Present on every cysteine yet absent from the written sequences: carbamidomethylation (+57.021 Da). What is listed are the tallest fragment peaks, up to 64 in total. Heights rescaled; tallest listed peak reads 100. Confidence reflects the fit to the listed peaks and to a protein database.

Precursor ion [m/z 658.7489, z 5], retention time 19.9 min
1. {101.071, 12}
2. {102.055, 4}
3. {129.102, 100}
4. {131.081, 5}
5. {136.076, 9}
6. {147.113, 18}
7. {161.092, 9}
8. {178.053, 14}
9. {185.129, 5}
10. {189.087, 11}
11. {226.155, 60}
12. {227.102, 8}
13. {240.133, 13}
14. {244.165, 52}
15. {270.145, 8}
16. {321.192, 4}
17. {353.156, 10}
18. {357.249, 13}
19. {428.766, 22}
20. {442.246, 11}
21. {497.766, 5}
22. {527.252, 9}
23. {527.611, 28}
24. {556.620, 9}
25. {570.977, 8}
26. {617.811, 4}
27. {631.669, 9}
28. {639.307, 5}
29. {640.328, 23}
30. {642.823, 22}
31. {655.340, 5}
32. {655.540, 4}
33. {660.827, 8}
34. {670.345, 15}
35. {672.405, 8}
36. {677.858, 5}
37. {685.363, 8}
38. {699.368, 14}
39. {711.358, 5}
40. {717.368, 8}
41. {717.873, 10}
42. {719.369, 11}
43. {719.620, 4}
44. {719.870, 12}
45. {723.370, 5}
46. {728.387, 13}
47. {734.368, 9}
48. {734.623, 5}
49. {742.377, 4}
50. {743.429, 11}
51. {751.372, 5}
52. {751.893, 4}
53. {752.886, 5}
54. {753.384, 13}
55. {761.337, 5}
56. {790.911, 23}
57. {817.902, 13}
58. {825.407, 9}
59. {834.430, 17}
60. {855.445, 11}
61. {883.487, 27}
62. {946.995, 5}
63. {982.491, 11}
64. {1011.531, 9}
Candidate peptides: {"TSVKPSQPKESDIPKSPEETIQPKEGDIPK": 0.90}
Mods: none; Elemental formula: C143H237N37O51; Calculated monoisotopic mass: 3288.7089 Da; Matched intensity: 67%; Backbone bonds with an ion: 13 of 29; Protein match: Thioredoxin domain-containing protein 2 (TXNDC2, Q86VQ3); Residues: 227-256; Order taken from the database: T1-S2, V3-Q7, P8-D12, P14-K15, E19-I21, P23-D27
Interpreted peaks: [(101.071, "immonium Q"), (102.055, "immonium E"), (129.102, "y(1)-H2O"), (147.113, "y(1)"), (161.092, "a(2)"), (189.087, "b(2)"), (226.155, "y(2)-H2O"), (227.102, "int. PE"), (244.165, "y(2)"), (270.145, "b(3)-H2O"), (357.249, "y(3)"), (442.246, "y(8)^2"), (497.766, "y(9)-NH3^2"), (527.611, "y(14)^3"), (556.620, "y(15)^3"), (631.669, "y(17)^3"), (640.328, "y(6)-H2O"), (642.823, "b(12)^2"), (655.340, "p-NH3^5"), (655.540, "p-NH3^5 M+1"), (677.858, "y(12)^2"), (699.368, "b(13)^2"), (711.358, "b(7)-NH3"), (728.387, "b(7)"), (742.377, "y(13)^2"), (790.911, "y(14)^2"), (825.407, "y(15)-H2O^2"), (834.430, "y(15)^2"), (855.445, "b(16)^2"), (883.487, "y(8)"), (946.995, "y(17)^2"), (1011.531, "y(9)")]

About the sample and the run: Biological source: Homo sapiens. Ejaculated human spermatozoa proteins fractionated and trypsin-digested; shotgun LC-MS/MS on Q Exactive instruments, with targeted LC-SRM and immunohistochemistry validation. Recorded for this sample: material: ejaculated spermatozoa. Proteolysis: trypsin. Note that fragmentation was by HCD.